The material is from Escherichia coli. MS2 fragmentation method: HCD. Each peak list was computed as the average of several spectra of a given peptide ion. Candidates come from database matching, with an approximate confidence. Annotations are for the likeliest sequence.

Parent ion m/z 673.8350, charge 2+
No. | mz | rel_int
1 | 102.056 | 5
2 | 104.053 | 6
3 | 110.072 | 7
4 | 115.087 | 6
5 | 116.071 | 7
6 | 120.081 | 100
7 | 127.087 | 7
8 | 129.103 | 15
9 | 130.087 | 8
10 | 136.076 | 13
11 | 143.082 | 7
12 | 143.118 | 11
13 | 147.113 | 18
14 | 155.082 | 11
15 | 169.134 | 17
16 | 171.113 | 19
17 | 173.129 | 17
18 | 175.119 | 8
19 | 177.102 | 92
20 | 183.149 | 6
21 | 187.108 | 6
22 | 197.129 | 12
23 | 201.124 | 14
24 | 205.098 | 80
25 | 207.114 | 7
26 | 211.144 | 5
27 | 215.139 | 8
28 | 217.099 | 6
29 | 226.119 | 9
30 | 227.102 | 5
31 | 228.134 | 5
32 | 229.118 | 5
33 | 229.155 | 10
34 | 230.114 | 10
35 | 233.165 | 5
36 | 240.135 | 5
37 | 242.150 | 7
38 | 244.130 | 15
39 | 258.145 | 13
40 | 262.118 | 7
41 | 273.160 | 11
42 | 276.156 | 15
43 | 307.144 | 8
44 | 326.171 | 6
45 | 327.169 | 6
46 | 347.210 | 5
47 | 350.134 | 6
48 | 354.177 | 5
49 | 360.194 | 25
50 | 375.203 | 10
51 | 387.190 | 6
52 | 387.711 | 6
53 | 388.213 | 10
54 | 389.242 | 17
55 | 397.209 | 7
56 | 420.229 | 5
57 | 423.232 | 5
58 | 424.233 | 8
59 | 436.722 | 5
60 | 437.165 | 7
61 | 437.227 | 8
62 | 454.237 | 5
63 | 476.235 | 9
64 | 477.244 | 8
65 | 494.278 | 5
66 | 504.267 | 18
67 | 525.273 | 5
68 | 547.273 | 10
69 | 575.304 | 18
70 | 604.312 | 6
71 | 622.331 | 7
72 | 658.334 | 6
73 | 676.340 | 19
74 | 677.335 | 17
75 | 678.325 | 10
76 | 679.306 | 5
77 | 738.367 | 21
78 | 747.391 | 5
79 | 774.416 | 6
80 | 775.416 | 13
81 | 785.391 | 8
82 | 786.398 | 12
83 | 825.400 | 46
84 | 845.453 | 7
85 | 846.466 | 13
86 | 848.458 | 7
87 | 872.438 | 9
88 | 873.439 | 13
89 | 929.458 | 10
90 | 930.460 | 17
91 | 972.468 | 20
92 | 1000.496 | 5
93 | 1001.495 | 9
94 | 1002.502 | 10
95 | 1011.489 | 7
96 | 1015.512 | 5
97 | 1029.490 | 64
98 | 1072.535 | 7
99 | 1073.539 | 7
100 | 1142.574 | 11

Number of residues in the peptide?
12 residues long.

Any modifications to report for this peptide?
No, none.

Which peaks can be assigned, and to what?
147.113 y1 +K | 276.156 y2 +E | 389.242 y3 +L | 504.267 y4 +D | 575.304 y5 +A | 738.367 y6 +Y | 825.400 y7 +S | 972.468 y8 +F | 1029.490 y9 +G | 1142.574 y10 +L | 205.098 b2 +GF | 375.203 b4 +LG | 129.103 y1-18 | 130.087 y1-17 | 258.145 y2-18 | 177.102 a2 | 347.210 a4 | 143.118 internal LG-28 | 171.113 internal LG | 201.124 internal DL-28 | 229.118 internal DL | 350.134 internal YAD | 437.165 internal SYAD | 102.056 immonium E | 120.081 immonium F | 136.076 immonium Y

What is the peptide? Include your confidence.
GFLGFSYADLEK - almost certain, 99%

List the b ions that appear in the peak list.
b2 and b4.

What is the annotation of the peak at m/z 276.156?
m/z 276.156 corresponds to y2, i.e. the last 2 residues (EK), charge 1+.